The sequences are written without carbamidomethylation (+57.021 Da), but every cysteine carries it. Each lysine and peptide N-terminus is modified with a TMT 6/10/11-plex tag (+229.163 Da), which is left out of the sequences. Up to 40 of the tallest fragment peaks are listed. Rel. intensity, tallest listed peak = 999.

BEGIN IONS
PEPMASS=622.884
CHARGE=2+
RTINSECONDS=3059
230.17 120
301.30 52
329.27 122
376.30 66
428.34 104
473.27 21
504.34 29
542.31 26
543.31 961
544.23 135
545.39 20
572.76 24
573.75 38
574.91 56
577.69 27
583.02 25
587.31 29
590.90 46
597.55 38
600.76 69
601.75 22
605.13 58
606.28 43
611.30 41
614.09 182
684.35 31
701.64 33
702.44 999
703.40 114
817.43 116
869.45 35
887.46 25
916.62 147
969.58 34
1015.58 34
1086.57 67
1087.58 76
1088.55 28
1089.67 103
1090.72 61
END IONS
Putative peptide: VVN(deam)PTQK, confident, 99%
PTMs: deamidation on N3; Elemental formula: C50[13C]8H99N11[15N]2O16; Calculated monoisotopic mass: 1243.7542 Da; Intensity explained: 73%; Backbone bonds with an ion: 5 of 6; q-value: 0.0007
Marked peaks:
mz,ion
376.30,y1 +K
504.34,y2 +Q
702.44,y4 +PT
817.43,y5 +N(deam)
916.62,y6 +V
329.27,b1 +V
428.34,b2 +V
543.31,b3 +N(deam)
869.45,b6 +PTQ
587.31,y3-H2O
684.35,y4-H2O
301.30,a1
614.09,parent-H2O++
544.23,b3 isotope
703.40,y4 isotope

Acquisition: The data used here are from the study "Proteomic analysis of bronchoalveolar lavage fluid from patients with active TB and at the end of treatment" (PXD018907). Sample origin: Homo sapiens. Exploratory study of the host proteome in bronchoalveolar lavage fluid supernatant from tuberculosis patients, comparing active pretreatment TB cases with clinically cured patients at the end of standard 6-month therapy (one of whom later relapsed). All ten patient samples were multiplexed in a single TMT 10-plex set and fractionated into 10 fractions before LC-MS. The proteins had been digested by trypsin. Instrument = Orbitrap Fusion Lumos; fragmentation = CID. MS2 resolution: low (0.5 m/z tolerance).